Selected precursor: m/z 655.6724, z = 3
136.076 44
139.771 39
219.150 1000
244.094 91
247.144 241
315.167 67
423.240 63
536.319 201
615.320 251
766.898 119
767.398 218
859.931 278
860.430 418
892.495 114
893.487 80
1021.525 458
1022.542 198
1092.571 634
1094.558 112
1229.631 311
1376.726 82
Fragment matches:
- y3, 423.240
- y4, 536.319
- y7, 892.495
- y8, 1021.525
- y9, 1092.571
- y10, 1229.631
- y10++, 615.320
- y13++, 766.898
- y15++, 859.931
- b2, 247.144
- a2, 219.150
- int(NE), 244.094
- y13++ isotope, 767.398
- y15++ isotope, 860.430
Peptide matches:
1. FVADGVFHAELNELFTR	confident, 99%
Formula: C91H133N23O26
Precursor mass error: +8.2 ppm
Share of listed intensity explained: 88%
Bond coverage: 8 of 16
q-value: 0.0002
Protein match: Small ribosomal subunit protein uS3 (rps3, P90526)
Stretches of unproven order: F1-V2, A3-D4, G5-F7, L11-E13, F15-R17

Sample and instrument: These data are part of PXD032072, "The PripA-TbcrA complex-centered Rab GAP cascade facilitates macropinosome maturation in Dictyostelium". Sample from Dictyostelium discoideum. The peptides come from proteins digested with trypsin. For these measurements the instrument was Q Exactive and fragmentation was done by HCD.